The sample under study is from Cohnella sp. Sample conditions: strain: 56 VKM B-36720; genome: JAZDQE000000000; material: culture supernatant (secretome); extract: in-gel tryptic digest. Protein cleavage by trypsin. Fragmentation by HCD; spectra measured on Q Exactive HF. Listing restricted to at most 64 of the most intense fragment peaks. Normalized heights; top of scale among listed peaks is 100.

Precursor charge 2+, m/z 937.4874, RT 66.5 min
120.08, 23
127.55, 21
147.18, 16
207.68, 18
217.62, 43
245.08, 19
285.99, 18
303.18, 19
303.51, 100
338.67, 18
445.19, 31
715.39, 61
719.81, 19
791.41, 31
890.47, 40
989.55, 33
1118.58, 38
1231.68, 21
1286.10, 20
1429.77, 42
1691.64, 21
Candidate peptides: {"VTDEPTLEVVEM(ox)VLAGR": "90%"}
Modifications: oxidation on M12 | Molecular formula: C80H136N20O29S | Calculated mass: 1872.9503 Da | Error: +5.3 ppm | Share of listed intensity explained: 51% | Backbone bonds with an ion: 7 of 16 | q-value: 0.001 | Protein: Acetylglutamate kinase (argB, A0ABT6TWP3) | Neutral mass: 1872.960 Da | Residues whose order the peaks leave open: V1-E4, P5-T6, E11-L14, A15-R17
Ion assignments:
120.08, 23 [?]
127.55, 21 [?]
147.18, 16 [?]
207.68, 18 [?]
217.62, 43 [?]
245.08, 19 [internal-DE]
285.99, 18 [?]
303.18, 19 [y(3)]
303.51, 100 [?]
338.67, 18 [?]
445.19, 31 [b(4)]
715.39, 61 [y(13) 2+]
719.81, 19 [?]
791.41, 31 [y(7)]
890.47, 40 [y(8)]
989.55, 33 [y(9)]
1118.58, 38 [y(10)]
1231.68, 21 [y(11)]
1286.10, 20 [?]
1429.77, 42 [y(13)]
1691.64, 21 [?]